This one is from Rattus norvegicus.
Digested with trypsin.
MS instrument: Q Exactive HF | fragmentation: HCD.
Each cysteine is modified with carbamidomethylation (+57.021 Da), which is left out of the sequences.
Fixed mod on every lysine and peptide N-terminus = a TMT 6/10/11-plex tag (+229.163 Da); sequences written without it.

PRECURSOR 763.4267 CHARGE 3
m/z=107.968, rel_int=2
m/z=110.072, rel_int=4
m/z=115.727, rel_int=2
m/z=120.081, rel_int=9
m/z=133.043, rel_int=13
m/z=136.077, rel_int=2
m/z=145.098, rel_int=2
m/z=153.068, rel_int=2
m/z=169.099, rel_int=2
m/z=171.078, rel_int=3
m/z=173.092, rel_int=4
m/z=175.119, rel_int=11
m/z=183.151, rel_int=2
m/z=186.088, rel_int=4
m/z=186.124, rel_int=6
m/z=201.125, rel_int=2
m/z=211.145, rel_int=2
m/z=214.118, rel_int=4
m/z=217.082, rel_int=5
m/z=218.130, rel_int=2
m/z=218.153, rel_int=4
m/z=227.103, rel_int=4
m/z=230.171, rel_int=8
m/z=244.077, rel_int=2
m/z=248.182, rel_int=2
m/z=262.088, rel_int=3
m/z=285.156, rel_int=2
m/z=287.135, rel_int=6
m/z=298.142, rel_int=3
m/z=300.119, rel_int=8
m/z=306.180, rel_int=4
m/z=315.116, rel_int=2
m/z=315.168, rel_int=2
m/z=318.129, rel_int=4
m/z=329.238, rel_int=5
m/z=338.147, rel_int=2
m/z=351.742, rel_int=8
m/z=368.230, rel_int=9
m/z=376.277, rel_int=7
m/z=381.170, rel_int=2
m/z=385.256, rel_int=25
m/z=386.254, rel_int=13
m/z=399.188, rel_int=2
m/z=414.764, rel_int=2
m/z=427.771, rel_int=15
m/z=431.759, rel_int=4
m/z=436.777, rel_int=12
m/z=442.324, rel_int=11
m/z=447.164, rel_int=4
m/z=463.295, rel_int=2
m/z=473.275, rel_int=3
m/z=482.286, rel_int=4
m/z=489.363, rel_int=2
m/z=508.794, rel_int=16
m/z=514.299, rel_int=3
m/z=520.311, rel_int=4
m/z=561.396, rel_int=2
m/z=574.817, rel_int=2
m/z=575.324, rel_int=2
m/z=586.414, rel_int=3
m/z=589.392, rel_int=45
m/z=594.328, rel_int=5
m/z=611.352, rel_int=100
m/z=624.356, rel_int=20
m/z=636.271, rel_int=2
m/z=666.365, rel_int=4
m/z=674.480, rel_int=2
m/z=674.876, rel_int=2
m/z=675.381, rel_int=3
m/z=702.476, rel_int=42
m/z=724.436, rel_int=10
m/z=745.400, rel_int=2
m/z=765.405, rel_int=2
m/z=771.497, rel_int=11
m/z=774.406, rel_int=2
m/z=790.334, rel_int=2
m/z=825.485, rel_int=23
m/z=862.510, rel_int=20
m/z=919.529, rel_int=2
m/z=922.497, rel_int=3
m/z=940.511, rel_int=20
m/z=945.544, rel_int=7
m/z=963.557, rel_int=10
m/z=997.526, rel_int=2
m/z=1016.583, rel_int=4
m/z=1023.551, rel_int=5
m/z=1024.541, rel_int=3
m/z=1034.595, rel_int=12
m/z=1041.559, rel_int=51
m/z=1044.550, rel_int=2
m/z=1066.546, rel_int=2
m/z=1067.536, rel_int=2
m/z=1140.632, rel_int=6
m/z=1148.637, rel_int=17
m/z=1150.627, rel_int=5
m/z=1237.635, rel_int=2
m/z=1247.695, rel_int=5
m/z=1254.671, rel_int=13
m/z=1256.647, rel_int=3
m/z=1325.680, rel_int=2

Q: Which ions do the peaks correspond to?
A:
| m/z | ion |
|---|---|
| 175.119 | y1 +R |
| 385.256 | y3 +PL |
| 514.299 | y4 +E |
| 611.352 | y5 +P |
| 306.180 | y5++ |
| 724.436 | y6 +I |
| 825.485 | y7 +T |
| 940.511 | y8 +D |
| 1041.559 | y9 +T |
| 1140.632 | y10 +V |
| 1254.671 | y11 +N |
| 329.238 | b1 +V |
| 442.324 | b2 +L |
| 589.392 | b3 +F |
| 702.476 | b4 +I |
| 862.510 | b5 +C |
| 963.557 | b6 +T |
| 1034.595 | b7 +A |
| 1148.637 | b8 +N |
| 1247.695 | b9 +V |
| 368.230 | y3-NH3 |
| 594.328 | y5-NH3 |
| 922.497 | y8-H2O |
| 1023.551 | y9-H2O |
| 1024.541 | y9-NH3 |
| 1237.635 | y11-NH3 |
| 945.544 | b6-H2O |
| 1016.583 | b7-H2O |
| 561.396 | a3 |
| 674.480 | a4 |
| 145.098 | internal-TA-CO |
| 173.092 | internal-TA |
| 183.151 | internal-IP-CO |
| 186.088 | internal-AN |
| 186.124 | internal-NV-CO |
| 201.125 | internal-VT |
| 211.145 | internal-IP |
| 214.118 | internal-NV |
| 217.082 | internal-TD |
| 227.103 | internal-PE |
| 244.077 | internal-CT-H2O |
| 262.088 | internal-CT |
| 285.156 | internal-ANV |
| 287.135 | internal-TAN |
| 300.119 | internal-TDT-H2O |
| 315.168 | internal-NVT |
| 318.129 | internal-TDT |
| 447.164 | internal-CTAN |
| 120.081 | immonium F |
| 133.043 | immonium C(cam) |
| 230.171 | cleaved tag |

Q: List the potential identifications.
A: VLFICTANVTDTIPEPLR - very strong